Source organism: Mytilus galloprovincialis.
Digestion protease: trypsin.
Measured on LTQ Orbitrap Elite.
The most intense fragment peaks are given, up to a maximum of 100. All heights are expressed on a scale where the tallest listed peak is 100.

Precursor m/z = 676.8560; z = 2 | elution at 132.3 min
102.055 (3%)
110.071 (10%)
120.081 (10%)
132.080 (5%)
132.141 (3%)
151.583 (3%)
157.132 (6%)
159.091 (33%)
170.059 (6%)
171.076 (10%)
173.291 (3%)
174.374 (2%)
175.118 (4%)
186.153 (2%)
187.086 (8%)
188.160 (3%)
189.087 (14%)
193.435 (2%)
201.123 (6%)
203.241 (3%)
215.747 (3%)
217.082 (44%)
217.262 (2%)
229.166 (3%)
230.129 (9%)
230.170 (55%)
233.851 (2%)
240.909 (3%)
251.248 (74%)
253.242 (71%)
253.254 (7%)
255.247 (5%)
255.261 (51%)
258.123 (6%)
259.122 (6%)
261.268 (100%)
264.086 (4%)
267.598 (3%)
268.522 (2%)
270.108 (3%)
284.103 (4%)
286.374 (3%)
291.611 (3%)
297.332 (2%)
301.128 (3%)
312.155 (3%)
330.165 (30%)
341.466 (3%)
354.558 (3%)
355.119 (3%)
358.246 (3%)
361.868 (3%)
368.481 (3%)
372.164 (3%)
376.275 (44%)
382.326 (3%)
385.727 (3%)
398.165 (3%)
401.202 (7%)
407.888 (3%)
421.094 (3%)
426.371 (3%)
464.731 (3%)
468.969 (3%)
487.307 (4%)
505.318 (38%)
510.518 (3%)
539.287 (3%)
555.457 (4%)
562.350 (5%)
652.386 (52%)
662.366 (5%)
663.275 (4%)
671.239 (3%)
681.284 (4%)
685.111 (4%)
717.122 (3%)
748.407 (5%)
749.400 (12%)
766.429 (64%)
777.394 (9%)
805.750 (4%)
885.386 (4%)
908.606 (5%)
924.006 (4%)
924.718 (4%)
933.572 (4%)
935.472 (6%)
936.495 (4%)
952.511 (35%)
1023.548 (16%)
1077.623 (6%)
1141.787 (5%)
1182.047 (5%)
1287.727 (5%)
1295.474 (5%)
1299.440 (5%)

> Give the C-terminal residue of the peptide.
K = lysine.

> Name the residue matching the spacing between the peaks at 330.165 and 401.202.
The step is 71.037; alanine (A) has residue mass 71.037 and matches it.

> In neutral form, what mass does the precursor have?
1351.697 Da, which is the difference m/z − 1.00728 multiplied by 2.

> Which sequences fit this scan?
TDIAWNFEK[TMT6plex]
Confidence: confident, 99%
Runners-up: none found

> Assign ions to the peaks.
{"102.055": "imm. E", "120.081": "imm. F", "159.091": "imm. W", "189.087": "a2", "217.082": "b2", "230.170": "whole tag", "312.155": "b3-H2O", "330.165": "b3", "372.164": "internal AWN", "376.275": "y1", "401.202": "b4", "487.307": "y2-H2O", "505.318": "y2", "652.386": "y3", "749.400": "y4-NH3", "766.429": "y4", "952.511": "y5", "1023.548": "y6"}

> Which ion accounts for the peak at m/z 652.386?
What appears at m/z 652.386 is y3, namely the last 3 residues (FEK), charge 1+.

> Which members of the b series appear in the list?
b2, b3 and b4.